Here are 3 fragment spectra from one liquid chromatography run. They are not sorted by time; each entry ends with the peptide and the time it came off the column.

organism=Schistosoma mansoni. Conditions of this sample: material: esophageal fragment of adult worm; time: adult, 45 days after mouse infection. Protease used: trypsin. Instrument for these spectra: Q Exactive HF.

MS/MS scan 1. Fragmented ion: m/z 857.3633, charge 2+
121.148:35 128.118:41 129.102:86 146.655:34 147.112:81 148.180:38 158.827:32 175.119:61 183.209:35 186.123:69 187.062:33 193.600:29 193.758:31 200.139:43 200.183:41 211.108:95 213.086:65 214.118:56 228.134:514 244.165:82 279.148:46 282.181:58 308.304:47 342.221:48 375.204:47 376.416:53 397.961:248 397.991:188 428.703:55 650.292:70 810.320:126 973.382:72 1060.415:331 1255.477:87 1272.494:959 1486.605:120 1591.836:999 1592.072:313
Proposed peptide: INVDPDSYC[Carbamidomethyl]NTC[Carbamidomethyl]QK - 0.99
Peak labels:
* 129.102 = y1-H2O
* 147.112 = y1
* 186.123 = int NV-CO
* 200.139 = a2
* 211.108 = b2-NH3
* 213.086 = int DP
* 214.118 = int NV
* 228.134 = b2
* 650.292 = y5
* 810.320 = y6
* 973.382 = y7
* 1060.415 = y8
* 1255.477 = y10-NH3
* 1272.494 = y10
Recorded at 38.4 min

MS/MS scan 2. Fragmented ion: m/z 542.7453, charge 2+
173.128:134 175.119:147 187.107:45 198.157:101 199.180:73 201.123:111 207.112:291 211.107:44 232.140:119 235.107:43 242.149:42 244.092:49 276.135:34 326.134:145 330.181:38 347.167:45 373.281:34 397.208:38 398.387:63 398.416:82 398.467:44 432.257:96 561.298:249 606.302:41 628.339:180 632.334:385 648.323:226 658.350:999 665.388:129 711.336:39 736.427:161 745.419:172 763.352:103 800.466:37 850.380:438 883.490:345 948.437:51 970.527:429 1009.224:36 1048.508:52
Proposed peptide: SFSDWTWR - 0.99
Peak labels:
* 175.119 = y1
* 207.112 = a2
* 235.107 = b2
* 648.323 = y4
* 763.352 = y5
* 850.380 = y6
Probably mixed in: ISFAYELIK (2+), giving b2 201.123, y3 373.281, y5 665.388, b6 711.336, y7 883.490, y8 970.527
Recorded at 60.9 min

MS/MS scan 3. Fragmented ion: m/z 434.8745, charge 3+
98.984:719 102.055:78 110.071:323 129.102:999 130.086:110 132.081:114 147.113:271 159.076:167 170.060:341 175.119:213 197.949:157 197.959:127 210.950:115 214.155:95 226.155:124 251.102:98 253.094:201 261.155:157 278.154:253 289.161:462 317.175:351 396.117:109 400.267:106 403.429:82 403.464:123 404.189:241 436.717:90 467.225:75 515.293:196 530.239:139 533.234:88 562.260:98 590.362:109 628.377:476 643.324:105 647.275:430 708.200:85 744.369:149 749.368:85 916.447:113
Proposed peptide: TGNNATTLHDMK - 0.99
Peak labels:
* 110.071 = H immonium
* 129.102 = y1-H2O
* 130.086 = y1-NH3
* 147.113 = y1
* 159.076 = b2
* 278.154 = y2
* 530.239 = y4
* 643.324 = y5
* 744.369 = y6
* 916.447 = y8
Recorded at 21.7 min